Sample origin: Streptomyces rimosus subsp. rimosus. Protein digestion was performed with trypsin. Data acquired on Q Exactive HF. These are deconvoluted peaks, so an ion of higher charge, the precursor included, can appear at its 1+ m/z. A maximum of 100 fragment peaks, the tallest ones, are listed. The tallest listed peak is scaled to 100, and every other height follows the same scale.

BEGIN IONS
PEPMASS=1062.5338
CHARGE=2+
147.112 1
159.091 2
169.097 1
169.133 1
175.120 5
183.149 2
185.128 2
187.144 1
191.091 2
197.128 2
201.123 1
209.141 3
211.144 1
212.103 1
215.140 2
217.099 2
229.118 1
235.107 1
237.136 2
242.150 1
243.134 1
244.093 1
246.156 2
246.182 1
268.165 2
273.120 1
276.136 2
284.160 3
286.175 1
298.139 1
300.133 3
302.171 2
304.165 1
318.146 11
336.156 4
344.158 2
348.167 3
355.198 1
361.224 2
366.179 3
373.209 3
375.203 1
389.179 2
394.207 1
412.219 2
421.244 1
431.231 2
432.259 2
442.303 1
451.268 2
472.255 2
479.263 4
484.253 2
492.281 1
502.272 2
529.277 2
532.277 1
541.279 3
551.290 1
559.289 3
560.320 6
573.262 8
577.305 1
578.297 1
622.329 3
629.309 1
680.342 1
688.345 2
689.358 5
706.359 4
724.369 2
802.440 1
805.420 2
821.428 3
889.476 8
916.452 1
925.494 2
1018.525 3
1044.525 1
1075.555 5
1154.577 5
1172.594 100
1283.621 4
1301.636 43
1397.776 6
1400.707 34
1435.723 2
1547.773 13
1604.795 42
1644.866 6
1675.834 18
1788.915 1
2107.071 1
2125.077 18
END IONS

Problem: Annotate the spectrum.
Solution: {"y1": 175.120, "y2": 246.156, "y4": 432.259, "y5": 560.320, "y6": 689.358, "y7": 802.440, "y8": 889.476, "y9": 1018.525, "y10": 1075.555, "y11": 1172.594, "y12": 1301.636, "y13": 1400.707, "y14": 1547.773, "y15": 1604.795, "y16": 1675.834, "y17": 1788.915, "b2": 235.107, "b3": 336.156, "b6": 577.305, "b7": 724.369, "b14": 1435.723, "y10-H2O++": 529.277, "y11-H2O": 1154.577, "y12-H2O": 1283.621, "b2-H2O": 217.099, "b3-H2O": 318.146, "b4-H2O": 431.231, "b5-H2O": 502.272, "b6-H2O": 559.289, "b7-H2O": 706.359, "b8-H2O": 805.420, "internal-LA": 185.128, "internal-TL-CO": 187.144, "internal-TL-H2O": 197.128, "internal-SI": 201.123, "internal-TL": 215.140, "internal-VE": 229.118, "internal-LAG": 242.150, "internal-IE": 243.134, "internal-TLA-H2O": 268.165, "internal-AGF": 276.136, "internal-STL-H2O": 284.160, "internal-TLA": 286.175, "internal-STL": 302.171, "internal-GFV": 304.165, "internal-STLA": 373.209, "internal-AGFV": 375.203}

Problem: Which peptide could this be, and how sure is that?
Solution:
#1 FSTLAGFVEPGESIEQSVAR (99%)